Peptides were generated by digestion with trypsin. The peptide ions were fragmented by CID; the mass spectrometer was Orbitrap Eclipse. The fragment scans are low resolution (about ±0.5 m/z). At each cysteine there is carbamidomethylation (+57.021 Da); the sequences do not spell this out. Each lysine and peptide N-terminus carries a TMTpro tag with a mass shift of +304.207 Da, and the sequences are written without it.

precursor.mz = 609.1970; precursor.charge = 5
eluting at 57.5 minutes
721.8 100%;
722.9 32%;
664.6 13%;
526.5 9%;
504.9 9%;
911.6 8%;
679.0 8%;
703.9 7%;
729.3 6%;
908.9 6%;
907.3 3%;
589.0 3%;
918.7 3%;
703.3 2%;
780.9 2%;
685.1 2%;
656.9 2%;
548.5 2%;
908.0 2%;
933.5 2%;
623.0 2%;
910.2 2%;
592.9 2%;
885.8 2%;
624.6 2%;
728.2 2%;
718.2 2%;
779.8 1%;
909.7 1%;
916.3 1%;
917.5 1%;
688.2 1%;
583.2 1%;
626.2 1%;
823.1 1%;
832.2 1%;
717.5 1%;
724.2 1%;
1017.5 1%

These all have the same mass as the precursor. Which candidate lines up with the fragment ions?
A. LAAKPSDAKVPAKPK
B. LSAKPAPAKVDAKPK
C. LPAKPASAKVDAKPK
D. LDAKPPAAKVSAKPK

LSAKPAPAKVDAKPK (B). Totals of matched b and y ions: 9 for A, 14 for B, 7 for C and 5 for D.

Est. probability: 0.98
Matched peaks: 504.9 -> b4++ | 526.5 -> y4++ | 589.0 -> b6++ | 664.6 -> b11+++ or b8-NH3++ | 679.0 -> y11+++